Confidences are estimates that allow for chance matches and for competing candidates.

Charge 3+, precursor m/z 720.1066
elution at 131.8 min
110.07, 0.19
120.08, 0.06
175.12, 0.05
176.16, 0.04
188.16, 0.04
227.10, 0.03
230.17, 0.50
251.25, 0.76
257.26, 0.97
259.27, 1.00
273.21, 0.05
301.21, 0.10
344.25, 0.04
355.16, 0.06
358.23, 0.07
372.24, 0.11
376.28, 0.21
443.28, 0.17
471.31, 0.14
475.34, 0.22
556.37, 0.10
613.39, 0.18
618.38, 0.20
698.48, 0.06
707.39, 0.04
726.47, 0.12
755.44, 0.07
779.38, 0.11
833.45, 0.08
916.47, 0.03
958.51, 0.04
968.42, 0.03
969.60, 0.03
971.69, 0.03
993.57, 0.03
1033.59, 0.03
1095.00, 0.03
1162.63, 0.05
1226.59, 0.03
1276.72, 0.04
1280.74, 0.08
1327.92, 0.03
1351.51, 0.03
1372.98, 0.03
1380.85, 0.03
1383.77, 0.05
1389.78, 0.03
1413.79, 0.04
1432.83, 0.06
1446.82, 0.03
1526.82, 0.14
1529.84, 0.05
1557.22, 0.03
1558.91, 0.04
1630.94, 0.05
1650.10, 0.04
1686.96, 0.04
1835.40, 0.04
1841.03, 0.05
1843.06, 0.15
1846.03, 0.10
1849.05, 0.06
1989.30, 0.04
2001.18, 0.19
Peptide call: [TMT6plex]-AAALGILEK[TMT6plex]NEDVK[TMT6plex]
Conf.: 99%
Not ruled out: none
Modifications: a TMT 6/10/11-plex tag on the N-terminus, a TMT 6/10/11-plex tag on K9 and a TMT 6/10/11-plex tag on K14; Elemental formula: C88[13C]12H171N20[15N]3O28; Calculated monoisotopic mass: 2157.2978 Da; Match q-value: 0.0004; Order taken from the database: L7-K9, N10-D12
Peak annotations: y1 376.28, y2 475.34, y5 833.45, y8 1432.83, b1 301.21, b2 372.24, b3 443.28, b4 556.37, b5 613.39, b6 726.47, a1 273.21, a2 344.25, a6 698.48, cleaved tag 230.17

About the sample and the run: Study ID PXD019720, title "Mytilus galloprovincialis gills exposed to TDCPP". This one is from Mytilus galloprovincialis. Conditions of this sample: run type: fraction series; material: gills; mixed conditions: control, solvent control (acetone) and TDCPP 10 µg/L at 7 and 28 days; extract: high pH reversed-phase peptide fraction; fraction: fraction 5. Digestion: trypsin. The peptides were measured on LTQ Orbitrap Elite.